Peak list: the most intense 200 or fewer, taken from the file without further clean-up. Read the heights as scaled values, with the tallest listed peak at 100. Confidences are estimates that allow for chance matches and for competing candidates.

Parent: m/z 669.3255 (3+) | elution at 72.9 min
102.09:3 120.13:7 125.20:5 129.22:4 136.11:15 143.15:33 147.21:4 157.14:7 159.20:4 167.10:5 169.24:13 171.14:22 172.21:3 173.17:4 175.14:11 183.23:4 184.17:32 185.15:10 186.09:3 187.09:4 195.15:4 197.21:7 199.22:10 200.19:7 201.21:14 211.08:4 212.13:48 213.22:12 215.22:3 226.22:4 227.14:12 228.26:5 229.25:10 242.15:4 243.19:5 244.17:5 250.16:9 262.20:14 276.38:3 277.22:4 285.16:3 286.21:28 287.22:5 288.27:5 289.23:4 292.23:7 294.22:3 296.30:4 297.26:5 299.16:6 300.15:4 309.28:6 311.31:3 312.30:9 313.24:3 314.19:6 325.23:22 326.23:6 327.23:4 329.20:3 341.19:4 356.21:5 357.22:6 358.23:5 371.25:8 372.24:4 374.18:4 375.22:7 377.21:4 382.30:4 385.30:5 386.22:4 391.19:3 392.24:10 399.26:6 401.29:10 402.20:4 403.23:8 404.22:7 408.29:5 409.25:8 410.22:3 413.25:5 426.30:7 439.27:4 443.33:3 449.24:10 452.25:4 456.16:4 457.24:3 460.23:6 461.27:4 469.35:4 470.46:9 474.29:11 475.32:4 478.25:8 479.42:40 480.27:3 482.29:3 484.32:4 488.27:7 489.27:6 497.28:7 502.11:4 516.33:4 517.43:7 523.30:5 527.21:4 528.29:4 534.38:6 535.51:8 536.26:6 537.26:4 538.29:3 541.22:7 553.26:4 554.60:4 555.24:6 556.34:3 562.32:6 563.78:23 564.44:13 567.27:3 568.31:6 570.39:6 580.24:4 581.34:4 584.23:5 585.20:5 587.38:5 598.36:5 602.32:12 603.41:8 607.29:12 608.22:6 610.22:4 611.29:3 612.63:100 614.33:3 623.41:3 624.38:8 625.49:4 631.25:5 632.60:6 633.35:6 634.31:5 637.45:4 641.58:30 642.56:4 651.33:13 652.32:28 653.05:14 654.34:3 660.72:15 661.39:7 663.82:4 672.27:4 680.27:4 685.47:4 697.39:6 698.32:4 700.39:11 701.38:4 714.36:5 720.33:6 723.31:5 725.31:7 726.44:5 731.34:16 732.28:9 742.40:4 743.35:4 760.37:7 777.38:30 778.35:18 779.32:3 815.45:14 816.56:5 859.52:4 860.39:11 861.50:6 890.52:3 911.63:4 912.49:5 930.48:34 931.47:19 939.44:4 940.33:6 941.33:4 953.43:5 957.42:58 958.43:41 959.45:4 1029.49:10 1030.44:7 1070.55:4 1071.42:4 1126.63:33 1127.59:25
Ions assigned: 175.14: y1, 403.23: y3, 474.29: y4, 602.32: y5, 731.34: y6, 860.39: y7, 957.42: y8, 479.42: y8++, 1070.55: y9, 641.58: y11++, 171.14: b2, 286.21: b3, 399.26: b4, 562.32: b5, 725.31: b6, 470.46: y8-H2O++, 143.15: a2, 371.25: a4, 136.11: immonium Y, 475.32: y4 M+1, 732.28: y6 M+1, 861.50: y7 M+1, 958.43: y8 M+1
Ranked matches:
* GIDIYYPNLPEEQANNR - 99%
Formula: C88H132N24O30
Monoisotopic mass: 2004.9541 Da
Error: +0.3 ppm
Bonds covered: 13 of 16
Observed mass: 2004.955 Da
Order not shown by the fragments: G1-I2, P7-N8

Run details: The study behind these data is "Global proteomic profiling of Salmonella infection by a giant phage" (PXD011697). For digestion, trypsin was used. MS instrument: Orbitrap Fusion Lumos. Fragment tolerance: 0.5 m/z.